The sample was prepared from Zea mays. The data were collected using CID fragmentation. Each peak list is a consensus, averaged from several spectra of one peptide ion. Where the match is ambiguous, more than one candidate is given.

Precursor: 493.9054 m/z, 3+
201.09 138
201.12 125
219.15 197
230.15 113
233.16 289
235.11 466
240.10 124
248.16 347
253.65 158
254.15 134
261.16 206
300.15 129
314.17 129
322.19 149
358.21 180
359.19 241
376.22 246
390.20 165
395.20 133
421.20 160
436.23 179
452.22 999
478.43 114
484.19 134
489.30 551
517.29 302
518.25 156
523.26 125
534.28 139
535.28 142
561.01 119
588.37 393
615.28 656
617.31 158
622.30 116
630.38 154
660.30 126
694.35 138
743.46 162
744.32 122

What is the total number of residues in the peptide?
The peptide has 12 residues.

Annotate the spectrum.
{"b2": 235.11, "y3": 395.20, "b3": 421.20, "y4": 452.22, "b4": 534.28, "y5": 615.28, "b5-H2O": 617.31, "y6": 744.32}

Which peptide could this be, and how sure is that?
PHWITTEYGGYR
Match confidence: very strong, 99%